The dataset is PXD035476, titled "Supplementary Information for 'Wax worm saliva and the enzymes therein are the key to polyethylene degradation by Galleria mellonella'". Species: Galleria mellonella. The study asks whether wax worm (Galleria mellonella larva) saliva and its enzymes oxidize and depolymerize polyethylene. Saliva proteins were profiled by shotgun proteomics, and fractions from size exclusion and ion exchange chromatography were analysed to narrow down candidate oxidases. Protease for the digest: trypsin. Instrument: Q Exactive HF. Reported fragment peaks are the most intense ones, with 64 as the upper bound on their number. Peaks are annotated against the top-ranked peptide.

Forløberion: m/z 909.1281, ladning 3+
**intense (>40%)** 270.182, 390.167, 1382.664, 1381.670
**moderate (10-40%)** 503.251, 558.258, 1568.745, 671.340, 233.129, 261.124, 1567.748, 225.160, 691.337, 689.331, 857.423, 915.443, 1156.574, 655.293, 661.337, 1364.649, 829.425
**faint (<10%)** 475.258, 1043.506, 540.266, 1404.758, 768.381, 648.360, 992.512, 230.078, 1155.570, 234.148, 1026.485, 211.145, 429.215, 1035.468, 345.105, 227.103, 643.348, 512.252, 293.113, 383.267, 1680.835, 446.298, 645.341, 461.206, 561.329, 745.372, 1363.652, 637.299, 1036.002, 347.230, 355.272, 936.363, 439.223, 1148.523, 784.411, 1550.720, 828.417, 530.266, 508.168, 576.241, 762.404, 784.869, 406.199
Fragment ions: none
Best candidate: no confident match
Measured neutral mass: 2724.362 Da
A peptide near this m/z would explain some peaks: NDDYYLASGDNINDIQFIDTYEK (3+), giving b2 at 230.078 | b3 at 345.105 | b4 at 508.168 | y4 at 540.266 | y5 at 655.293 | y6 at 768.381 | y7 at 915.443 | y8 at 1043.506